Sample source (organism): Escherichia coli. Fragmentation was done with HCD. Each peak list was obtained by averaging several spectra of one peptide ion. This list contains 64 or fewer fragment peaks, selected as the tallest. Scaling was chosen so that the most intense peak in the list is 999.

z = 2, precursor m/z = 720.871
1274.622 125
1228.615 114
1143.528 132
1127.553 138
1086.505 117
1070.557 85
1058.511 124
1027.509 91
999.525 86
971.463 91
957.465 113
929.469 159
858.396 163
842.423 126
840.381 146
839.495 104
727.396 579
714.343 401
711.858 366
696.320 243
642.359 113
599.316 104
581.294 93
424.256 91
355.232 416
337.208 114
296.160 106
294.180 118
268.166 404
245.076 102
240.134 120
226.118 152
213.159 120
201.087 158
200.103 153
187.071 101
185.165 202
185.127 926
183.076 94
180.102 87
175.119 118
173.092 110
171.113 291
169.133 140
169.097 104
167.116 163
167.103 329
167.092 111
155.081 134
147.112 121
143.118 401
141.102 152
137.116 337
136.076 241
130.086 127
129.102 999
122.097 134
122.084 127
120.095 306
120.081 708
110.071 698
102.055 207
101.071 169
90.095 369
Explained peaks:
mz,ion
185.127,y1
120.081,imm F
727.396,y7
355.232,y3
714.343,b6
711.858,precursor-H2O²⁺
102.055,imm E
167.116,y1-H2O
858.396,b8
929.469,a9
840.381,b8-H2O
1127.553,y11
1143.528,b11
842.423,y8
1274.622,y12
1058.511,a10
1086.505,b10
957.465,b9
599.316,b5
971.463,y9
Putative peptide: R(+10.01)FGVEDGSVEGLR(+10.01) (99%)
PTMs: a heavy SILAC label on R1 and a heavy SILAC label on R13
Molecular formula: C48[13C]12H97N11[15N]8O21
Monoisotopic mass: 1439.7272 Da
Explained intensity: 38%
Protein: Trigger factor (tig, P0A850)
Protein positions: 255-267
Order not fixed by the main ion series: G3-V4, G7-S8